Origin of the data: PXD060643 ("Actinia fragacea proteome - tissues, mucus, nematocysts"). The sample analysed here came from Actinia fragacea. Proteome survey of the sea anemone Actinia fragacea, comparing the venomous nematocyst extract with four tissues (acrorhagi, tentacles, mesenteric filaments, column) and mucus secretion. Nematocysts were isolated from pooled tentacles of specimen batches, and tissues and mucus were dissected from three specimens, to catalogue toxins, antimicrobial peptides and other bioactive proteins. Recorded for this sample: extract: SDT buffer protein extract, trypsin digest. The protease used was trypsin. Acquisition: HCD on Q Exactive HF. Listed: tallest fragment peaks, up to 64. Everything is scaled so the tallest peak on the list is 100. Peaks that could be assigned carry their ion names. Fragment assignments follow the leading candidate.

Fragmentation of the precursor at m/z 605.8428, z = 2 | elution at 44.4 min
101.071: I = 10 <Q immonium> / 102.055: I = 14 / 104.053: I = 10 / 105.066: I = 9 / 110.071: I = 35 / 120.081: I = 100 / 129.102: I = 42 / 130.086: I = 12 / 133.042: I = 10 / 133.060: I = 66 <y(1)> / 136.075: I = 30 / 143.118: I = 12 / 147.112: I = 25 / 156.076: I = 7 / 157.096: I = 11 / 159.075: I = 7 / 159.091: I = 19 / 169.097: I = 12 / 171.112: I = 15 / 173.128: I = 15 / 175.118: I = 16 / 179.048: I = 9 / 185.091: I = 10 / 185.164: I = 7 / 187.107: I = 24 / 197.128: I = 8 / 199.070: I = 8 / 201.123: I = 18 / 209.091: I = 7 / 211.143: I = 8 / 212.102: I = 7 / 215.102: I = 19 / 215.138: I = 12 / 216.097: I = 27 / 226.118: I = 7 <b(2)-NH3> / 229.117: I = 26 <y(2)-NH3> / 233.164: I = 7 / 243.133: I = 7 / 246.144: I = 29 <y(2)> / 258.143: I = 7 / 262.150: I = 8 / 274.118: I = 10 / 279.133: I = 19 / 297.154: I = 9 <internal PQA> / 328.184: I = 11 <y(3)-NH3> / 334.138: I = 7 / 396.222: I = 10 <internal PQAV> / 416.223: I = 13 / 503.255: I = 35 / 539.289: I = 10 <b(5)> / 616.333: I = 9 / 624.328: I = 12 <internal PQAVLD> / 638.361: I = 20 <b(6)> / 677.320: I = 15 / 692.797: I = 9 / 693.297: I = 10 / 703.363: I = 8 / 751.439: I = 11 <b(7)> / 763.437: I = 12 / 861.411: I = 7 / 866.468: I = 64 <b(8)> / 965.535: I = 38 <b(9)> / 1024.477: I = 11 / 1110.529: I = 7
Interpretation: KNPQAVLDVLN
P(correct): 99%
Not ruled out: nothing close
Molecular formula: C53H91N15O17
Mass error: -0.6 ppm
Bond coverage: 6 of 10
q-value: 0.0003
Neutral mass: 1209.671 Da
Specificity: one end was not made by the enzyme